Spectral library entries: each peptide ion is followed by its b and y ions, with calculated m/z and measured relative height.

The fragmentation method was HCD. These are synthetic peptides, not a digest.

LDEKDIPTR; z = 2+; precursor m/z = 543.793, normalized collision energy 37
175.119 230 = y1+
229.118 310 = b2+
276.167 50 = y2+
358.161 40 = b3+
365.216 200 = y6++
373.219 1000 = y3+
429.738 110 = y7++
486.303 990 = y4+
487.251 140 = y8++
601.330 950 = y5+
714.367 20 = b6+
729.425 320 = y6+
858.468 220 = y7+
973.495 190 = y8+

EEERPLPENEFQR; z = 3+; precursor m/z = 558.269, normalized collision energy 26
175.119 97 = y1+
225.627 14 = y3++
259.092 56 = b2+
303.178 125 = y2+
347.169 69 = y5++
377.690 56 = b6++
426.217 56 = b7++
450.246 500 = y3+
460.217 1000 = y7++
544.236 28 = b4+
547.759 28 = b9++
565.285 28 = y9++
579.289 306 = y4+
612.281 42 = b10++
643.336 56 = y10++
693.331 778 = y5+
707.857 361 = y11++
754.373 375 = b6+
772.379 83 = y12++
822.374 236 = y6+
919.427 569 = y7+
980.468 56 = b8+
1094.511 28 = b9+

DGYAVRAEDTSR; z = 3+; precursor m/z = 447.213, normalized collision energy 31
173.056 40 = b2+
175.119 30 = y1+
336.119 30 = b3+
363.199 120 = y3+
417.707 70 = y7++
467.241 300 = y8++
478.226 40 = y4+
502.760 1000 = y9++
584.291 220 = y10++
607.268 10 = y5+
612.802 70 = y11++
678.305 30 = y6+

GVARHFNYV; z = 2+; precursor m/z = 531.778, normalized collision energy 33
118.086 30 = y1+
157.097 70 = b2+
261.151 30 = b5++
281.150 170 = y2+
334.685 170 = b6++
384.235 130 = b4+
391.706 1000 = b7++
395.193 20 = y3+
453.733 10 = y7++
473.238 140 = b8++
521.294 290 = b5+
668.363 180 = b6+
679.320 10 = y5+
782.406 400 = b7+
835.421 30 = y6+
906.458 130 = y7+
945.469 30 = b8+

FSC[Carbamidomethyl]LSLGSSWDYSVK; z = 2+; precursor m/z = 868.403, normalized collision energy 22
147.113 100 = y1+
333.213 50 = y3+
395.138 140 = b3+
496.277 40 = y4+
508.222 140 = b4+
595.254 60 = b5+
611.304 50 = y5+
708.339 180 = b6+
751.353 180 = y13++
765.360 60 = b7+
797.383 50 = y6+
852.392 40 = b8+
884.415 200 = y7+
971.447 240 = y8+
1028.468 1000 = y9+
1141.552 310 = y10+
1228.584 420 = y11+
1341.668 130 = y12+

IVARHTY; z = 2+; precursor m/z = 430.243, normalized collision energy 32
182.081 170 = y1+
213.160 80 = b2+
283.129 60 = y2+
289.182 40 = b5++
339.706 60 = b6++
373.701 70 = y6++
420.188 60 = y3+
440.298 170 = b4+
576.289 60 = y4+
577.357 130 = b5+
647.326 1000 = y5+
746.394 610 = y6+

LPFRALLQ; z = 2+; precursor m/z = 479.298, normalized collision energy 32
147.076 760 = y1+
211.144 50 = b2+
260.160 220 = y2+
293.179 100 = b5++
349.721 170 = b6++
406.263 20 = b7++
422.756 630 = y7++
514.314 60 = b4+
585.351 400 = b5+
600.383 120 = y5+
698.435 1000 = b6+
747.451 580 = y6+
811.519 440 = b7+
844.504 880 = y7+